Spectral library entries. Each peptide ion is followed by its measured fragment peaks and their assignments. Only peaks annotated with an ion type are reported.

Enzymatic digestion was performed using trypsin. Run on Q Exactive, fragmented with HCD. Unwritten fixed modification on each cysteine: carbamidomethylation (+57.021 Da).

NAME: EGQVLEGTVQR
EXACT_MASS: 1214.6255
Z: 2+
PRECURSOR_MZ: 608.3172
101.07 <36> immonium Q
102.06 <5> a1
158.09 <3> y1-NH3
159.08 <3> a2
169.06 <23> b2-H2O
175.12 <23> y1
185.16 <6> VL-CO internal
186.09 <31> GQ internal
187.07 <3> b2
200.14 <6> QV-CO internal
213.16 <5> VL internal
215.14 <3> LE-CO internal
228.13 <6> QV internal
243.13 <5> LE internal
285.16 <6> GQV internal
286.15 <9> y2-NH3
287.13 <2> a3
297.12 <100> b3-H2O
303.18 <8> y2
315.13 <45> b3
386.20 <6> a4
396.19 <20> b4-H2O
402.24 <6> y3
414.20 <9> b4
503.29 <3> y4
506.28 <4> y9-H2O++
509.27 <3> b5-H2O
527.28 <2> b5
542.30 <5> y5-H2O
543.29 <3> y5-NH3
560.31 <62> y5
671.34 <9> y6-H2O
689.35 <72> y6
784.43 <2> y7-H2O
785.42 <3> y7-NH3
802.44 <92> y7
883.50 <2> y8-H2O
901.51 <34> y8
END
Estimated probability: 99%